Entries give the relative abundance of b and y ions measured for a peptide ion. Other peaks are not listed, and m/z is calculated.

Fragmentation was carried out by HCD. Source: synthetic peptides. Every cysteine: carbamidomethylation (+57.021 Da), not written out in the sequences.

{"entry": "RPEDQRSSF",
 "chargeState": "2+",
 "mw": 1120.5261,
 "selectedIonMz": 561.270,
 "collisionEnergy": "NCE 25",
 "peak_list": [[166.086, 3, "y1"], [253.118, 2, "y2"], [254.161, 8, "b2"], [383.204, 5, "b3"], [391.699, 9, "b6^2+"], [435.215, 5, "b7^2+"], [478.731, 7, "b8^2+"], [483.220, 1, "y8^2+"], [498.231, 94, "b4"], [624.310, 100, "y5"], [626.289, 2, "b5"], [739.337, 7, "y6"], [868.380, 6, "y7"], [965.432, 10, "y8"]]}

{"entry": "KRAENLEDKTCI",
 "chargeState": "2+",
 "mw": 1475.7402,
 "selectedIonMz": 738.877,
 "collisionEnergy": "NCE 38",
 "peak_list": [[285.203, 9, "b2"], [292.133, 53, "y2"], [356.709, 4, "b6^2+"], [393.180, 10, "y3"], [421.230, 4, "b7^2+"], [478.743, 11, "b8^2+"], [485.283, 14, "b4"], [521.275, 10, "y4"], [542.791, 15, "b9^2+"], [593.315, 43, "b10^2+"], [599.326, 18, "b5"], [636.302, 5, "y5"], [673.330, 10, "b11^2+"], [712.410, 16, "b6"], [841.453, 55, "b7"], [956.480, 100, "b8"], [1084.575, 35, "b9"], [1185.622, 4, "b10"]]}

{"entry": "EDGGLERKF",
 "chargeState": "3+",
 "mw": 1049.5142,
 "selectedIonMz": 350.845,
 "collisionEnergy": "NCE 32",
 "peak_list": [[166.086, 45, "y1"], [225.645, 5, "y3^2+"], [290.166, 12, "y4^2+"], [294.181, 11, "y2"], [346.708, 36, "y5^2+"], [375.219, 39, "y6^2+"], [403.730, 64, "y7^2+"], [450.282, 39, "y3"], [461.243, 10, "y8^2+"], [579.325, 100, "y4"], [692.409, 25, "y5"], [749.430, 14, "y6"], [806.452, 6, "y7"]]}

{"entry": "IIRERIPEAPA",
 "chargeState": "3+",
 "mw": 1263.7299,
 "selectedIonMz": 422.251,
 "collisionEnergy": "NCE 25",
 "peak_list": [[187.108, 18, "y2"], [227.175, 1, "b2"], [258.145, 1, "y3"], [334.714, 1, "b5^2+"], [391.256, 1, "b6^2+"], [439.782, 1, "b7^2+"], [504.303, 28, "b8^2+"], [512.319, 1, "b4"], [539.822, 100, "b9^2+"], [576.330, 1, "y10^2+"]]}

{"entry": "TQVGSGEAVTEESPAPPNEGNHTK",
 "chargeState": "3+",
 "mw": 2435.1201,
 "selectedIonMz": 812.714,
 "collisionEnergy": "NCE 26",
 "peak_list": [[230.114, 100, "b2"], [248.160, 2, "y2"], [329.182, 20, "b3"], [385.219, 2, "y3"], [386.203, 2, "b4"], [448.715, 2, "y8^2+"], [473.235, 3, "b5"], [497.241, 55, "y9^2+"], [499.262, 1, "y4"], [530.257, 2, "b6"], [532.760, 1, "y10^2+"], [556.284, 5, "y5"], [581.286, 12, "y11^2+"], [624.802, 5, "y12^2+"], [659.299, 2, "b7"], [685.326, 2, "y6"], [689.323, 1, "y13^2+"], [730.337, 4, "b8"], [753.845, 3, "y14^2+"], [799.369, 1, "y7"], [804.368, 8, "y15^2+"], [829.405, 7, "b9"], [853.903, 4, "y16^2+"], [889.421, 7, "y17^2+"], [896.422, 11, "y8"], [930.453, 3, "b10"], [953.943, 3, "y18^2+"], [982.453, 11, "y19^2+"], [993.475, 56, "y9"], [1025.969, 9, "y20^2+"], [1054.480, 67, "y21^2+"], [1059.495, 2, "b11"], [1064.512, 5, "y10"], [1094.991, 8, "b22^2+"], [1104.014, 90, "y22^2+"], [1161.565, 33, "y11"], [1188.538, 1, "b12"], [1248.597, 14, "y12"], [1275.570, 3, "b13"], [1377.639, 5, "y13"], [1443.660, 1, "b15"], [1506.682, 3, "y14"], [1607.730, 7, "y15"]]}

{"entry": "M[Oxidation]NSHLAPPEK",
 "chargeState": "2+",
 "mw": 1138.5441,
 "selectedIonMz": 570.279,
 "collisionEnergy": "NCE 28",
 "peak_list": [[147.113, 20, "y1"], [262.086, 11, "b2"], [276.155, 4, "y2"], [335.652, 3, "b6^2+"], [349.118, 7, "b3"], [373.208, 18, "y3"], [384.179, 11, "b7^2+"], [396.224, 5, "y7^2+"], [432.705, 2, "b8^2+"], [439.740, 6, "y8^2+"], [470.261, 100, "y4"], [486.177, 10, "b4"], [496.762, 3, "y9^2+"], [541.298, 26, "y5"], [599.261, 20, "b5"], [654.382, 15, "y6"], [670.298, 82, "b6"], [767.350, 5, "b7"], [791.441, 13, "y7"], [864.403, 1, "b8"], [878.473, 12, "y8"], [992.516, 3, "y9"], [993.446, 12, "b9"]]}

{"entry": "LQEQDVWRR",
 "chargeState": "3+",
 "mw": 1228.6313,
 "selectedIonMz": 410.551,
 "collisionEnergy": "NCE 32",
 "peak_list": [[166.114, 1, "y2^2+"], [175.119, 44, "y1"], [242.150, 11, "b2"], [259.153, 5, "y3^2+"], [308.688, 90, "y4^2+"], [331.220, 3, "y2"], [366.201, 12, "y5^2+"], [371.193, 1, "b3"], [430.230, 37, "y6^2+"], [494.752, 100, "y7^2+"], [517.299, 6, "y3"], [528.267, 1, "b8^2+"], [558.781, 67, "y8^2+"], [614.278, 1, "b5"], [616.368, 7, "y4"], [731.395, 3, "y5"], [859.453, 1, "y6"], [988.496, 1, "y7"]]}

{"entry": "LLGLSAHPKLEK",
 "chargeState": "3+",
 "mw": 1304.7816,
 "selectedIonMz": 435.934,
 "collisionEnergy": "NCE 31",
 "peak_list": [[147.113, 41, "y1"], [227.175, 17, "b2"], [276.155, 5, "y2"], [376.227, 6, "y6^2+"], [389.239, 7, "y3"], [411.745, 5, "y7^2+"], [455.261, 24, "y8^2+"], [511.803, 5, "y9^2+"], [517.334, 4, "y4"], [540.314, 100, "y10^2+"], [596.856, 37, "y11^2+"], [614.387, 39, "y5"], [751.446, 11, "y6"], [822.483, 6, "y7"], [909.515, 14, "y8"]]}